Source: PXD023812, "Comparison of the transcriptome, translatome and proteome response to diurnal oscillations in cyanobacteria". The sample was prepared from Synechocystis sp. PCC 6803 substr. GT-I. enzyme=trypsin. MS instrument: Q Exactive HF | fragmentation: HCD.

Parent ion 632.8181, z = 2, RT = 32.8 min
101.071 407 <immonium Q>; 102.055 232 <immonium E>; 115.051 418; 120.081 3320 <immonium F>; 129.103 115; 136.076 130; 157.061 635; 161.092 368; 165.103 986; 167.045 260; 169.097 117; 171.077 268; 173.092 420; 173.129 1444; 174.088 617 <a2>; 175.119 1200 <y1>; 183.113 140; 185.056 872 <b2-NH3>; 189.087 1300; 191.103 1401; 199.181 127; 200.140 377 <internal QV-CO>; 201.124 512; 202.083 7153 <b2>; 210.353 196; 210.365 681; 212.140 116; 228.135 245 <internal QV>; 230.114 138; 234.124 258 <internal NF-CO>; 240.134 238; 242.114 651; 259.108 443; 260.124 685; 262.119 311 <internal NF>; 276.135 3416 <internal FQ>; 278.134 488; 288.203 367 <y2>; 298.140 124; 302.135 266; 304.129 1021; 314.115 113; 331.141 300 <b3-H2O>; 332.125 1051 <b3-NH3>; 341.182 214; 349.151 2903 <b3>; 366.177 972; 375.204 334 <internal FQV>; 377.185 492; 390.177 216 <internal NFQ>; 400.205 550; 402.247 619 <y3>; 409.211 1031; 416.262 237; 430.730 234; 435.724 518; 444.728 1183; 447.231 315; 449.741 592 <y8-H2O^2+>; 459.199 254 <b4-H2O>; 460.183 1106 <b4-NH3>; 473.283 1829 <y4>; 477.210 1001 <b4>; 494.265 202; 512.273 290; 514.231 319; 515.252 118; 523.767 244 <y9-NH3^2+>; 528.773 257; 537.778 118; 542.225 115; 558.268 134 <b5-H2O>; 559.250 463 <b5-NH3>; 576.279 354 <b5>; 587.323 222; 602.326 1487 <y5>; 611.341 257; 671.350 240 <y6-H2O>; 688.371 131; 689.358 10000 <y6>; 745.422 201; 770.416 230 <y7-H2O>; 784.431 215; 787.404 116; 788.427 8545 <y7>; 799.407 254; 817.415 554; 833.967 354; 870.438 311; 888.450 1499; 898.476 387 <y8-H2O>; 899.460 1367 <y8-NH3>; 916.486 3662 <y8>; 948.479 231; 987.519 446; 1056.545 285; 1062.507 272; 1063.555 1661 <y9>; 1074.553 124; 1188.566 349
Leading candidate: SNFQVSEANLR [high, 99%]
Molecular formula: C53H85N17O19
Monoisotopic mass: 1263.6208 Da
Precursor mass error: +0.7 ppm
Bonds covered: 9 of 10
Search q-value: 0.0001
From protein: Sll0180 protein (sll0180, Q55776)
Taxon: Synechocystis sp.
Residues the ladder does not order: S1-N2